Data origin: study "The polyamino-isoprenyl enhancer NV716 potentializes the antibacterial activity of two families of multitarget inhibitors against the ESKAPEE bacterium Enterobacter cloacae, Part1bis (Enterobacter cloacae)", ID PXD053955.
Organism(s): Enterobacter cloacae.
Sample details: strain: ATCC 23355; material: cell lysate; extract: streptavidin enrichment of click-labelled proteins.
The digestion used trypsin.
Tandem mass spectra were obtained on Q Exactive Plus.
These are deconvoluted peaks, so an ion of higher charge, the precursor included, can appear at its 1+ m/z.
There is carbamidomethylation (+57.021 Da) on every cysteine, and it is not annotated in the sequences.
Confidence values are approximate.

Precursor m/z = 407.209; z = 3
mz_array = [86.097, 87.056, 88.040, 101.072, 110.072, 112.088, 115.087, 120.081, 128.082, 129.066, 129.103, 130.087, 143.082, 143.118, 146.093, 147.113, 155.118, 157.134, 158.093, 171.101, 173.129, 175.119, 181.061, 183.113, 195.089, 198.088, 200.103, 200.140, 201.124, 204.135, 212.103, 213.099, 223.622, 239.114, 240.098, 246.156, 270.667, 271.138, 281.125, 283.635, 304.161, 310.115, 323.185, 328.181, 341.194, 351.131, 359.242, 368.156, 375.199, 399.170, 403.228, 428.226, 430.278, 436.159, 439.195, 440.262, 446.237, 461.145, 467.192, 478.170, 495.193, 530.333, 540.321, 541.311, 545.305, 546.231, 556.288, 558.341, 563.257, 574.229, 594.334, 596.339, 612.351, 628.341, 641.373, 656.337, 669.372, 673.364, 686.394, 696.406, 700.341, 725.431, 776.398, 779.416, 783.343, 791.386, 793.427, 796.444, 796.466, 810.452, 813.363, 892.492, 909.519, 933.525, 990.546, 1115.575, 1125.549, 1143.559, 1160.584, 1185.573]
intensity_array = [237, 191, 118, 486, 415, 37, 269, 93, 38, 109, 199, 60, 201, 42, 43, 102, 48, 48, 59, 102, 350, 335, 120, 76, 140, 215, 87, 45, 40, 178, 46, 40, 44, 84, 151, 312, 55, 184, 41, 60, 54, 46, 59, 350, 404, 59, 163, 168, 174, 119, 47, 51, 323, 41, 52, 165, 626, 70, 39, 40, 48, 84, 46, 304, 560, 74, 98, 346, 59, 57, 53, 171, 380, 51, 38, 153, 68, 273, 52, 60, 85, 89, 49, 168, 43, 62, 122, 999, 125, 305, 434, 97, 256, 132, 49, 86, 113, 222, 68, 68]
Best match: NDGHAIATVHGK 99%
Elemental formula: C51H82N18O17
Monoisotopic mass: 1218.6105 Da
Backbone bonds with an ion: 10 of 11
Assigned peaks: y1 at 147.113; y2 at 204.135; y3 at 341.194; y3(2+) at 171.101; y4 at 440.262; y5 at 541.311; y6 at 612.351; y7 at 725.431; y8 at 796.466; y9 at 933.525; y10 at 990.546; b5 at 495.193; y1-H2O at 129.103; y1-NH3 at 130.087; y3-H2O at 323.185; y6-H2O at 594.334; b5-NH3 at 478.170; a1 at 87.056; internal DGH at 310.115; imm(L/I) at 86.097; imm(D) at 88.040; imm(H) at 110.072